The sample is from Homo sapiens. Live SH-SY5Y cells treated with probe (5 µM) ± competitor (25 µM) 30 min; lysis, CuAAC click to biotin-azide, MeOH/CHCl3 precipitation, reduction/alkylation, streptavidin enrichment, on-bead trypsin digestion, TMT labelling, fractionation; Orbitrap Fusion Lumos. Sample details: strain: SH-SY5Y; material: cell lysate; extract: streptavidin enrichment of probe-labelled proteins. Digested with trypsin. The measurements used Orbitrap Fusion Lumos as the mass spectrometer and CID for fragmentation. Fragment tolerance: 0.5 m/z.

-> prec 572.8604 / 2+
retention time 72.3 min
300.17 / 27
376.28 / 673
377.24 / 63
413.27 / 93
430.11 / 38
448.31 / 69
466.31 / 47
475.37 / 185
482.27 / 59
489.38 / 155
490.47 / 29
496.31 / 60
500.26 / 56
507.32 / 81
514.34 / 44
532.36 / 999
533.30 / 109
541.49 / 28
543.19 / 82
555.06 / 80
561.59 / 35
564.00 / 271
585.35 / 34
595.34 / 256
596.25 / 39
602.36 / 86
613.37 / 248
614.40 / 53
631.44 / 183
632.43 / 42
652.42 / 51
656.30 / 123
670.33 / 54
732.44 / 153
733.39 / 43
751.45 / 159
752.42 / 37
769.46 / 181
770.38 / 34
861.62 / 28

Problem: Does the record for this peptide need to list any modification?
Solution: Yes. Present: a TMT 6/10/11-plex tag on K9.

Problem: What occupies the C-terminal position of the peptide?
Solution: Lysine (K).

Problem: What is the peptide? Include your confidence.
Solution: {"IGLETVGVK(tmt)": "confident"}

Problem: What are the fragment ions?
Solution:
y1	376.28
y2	475.37
y3	532.36
y4	631.44
y5	732.44
y6	861.62
b4	413.27
b6	613.37
b7	670.33
b8	769.46
y8-H2O++	507.32
b5-H2O	496.31
b6-H2O	595.34
b7-H2O	652.42
b8-H2O	751.45
a6	585.35
parent-H2O++	564.00
y1 iso1	377.24
y3 iso1	533.30
b6-H2O iso1	596.25
y4 iso1	632.43
y5 iso1	733.39
b8-H2O iso1	752.42
b8 iso1	770.38

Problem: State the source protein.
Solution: Thioredoxin reductase 1, cytoplasmic (TXNRD1, Q16881), residues 450 to 458.

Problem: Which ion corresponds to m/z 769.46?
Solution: The signal at m/z 769.46 is annotated b8: the first 8 residues (IGLETVGV), charge 1+.

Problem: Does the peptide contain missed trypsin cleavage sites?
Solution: None were missed.